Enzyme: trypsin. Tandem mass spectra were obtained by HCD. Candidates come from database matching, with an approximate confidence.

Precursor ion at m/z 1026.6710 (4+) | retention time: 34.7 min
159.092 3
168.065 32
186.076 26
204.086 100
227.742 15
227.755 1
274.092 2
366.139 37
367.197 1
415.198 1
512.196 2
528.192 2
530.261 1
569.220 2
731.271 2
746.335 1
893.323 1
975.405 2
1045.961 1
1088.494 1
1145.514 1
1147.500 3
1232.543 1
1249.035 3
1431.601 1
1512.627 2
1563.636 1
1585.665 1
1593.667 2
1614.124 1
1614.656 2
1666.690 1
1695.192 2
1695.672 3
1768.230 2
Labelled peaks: W immonium (159.09), HexNAc-2H2O (168.07), HexNAc-H2O (186.08), HexNAc (204.09), HexHexNAc (366.14), y3 (367.20), b3 (415.20), HexHexNAcFuc (512.20), Hex2HexNAc (528.19), y4 (530.26), y6 (746.34), y8 (975.41), Y0++ (1045.96), y9 (1088.49), y10 (1145.51), Y1++ (1147.50), y11 (1232.54), Y2++ (1249.04), y14 (1563.64)
Candidate peptides: {"LDWLGN(HexNAc6Hex4Fuc1)C(cam)SGLNDESYGYK": "90%"}
Formula: C169H259N29O86S
Calculated monoisotopic mass: 4102.6506 Da
Precursor error: +1.1 ppm
Intensity explained: 84%
Bond coverage: 9 of 17
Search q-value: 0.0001
Precursor neutral mass: 4102.655 Da
Residues the ladder does not order: L1-W3, G5-C7, N11-D12, E13-S14, G16-K18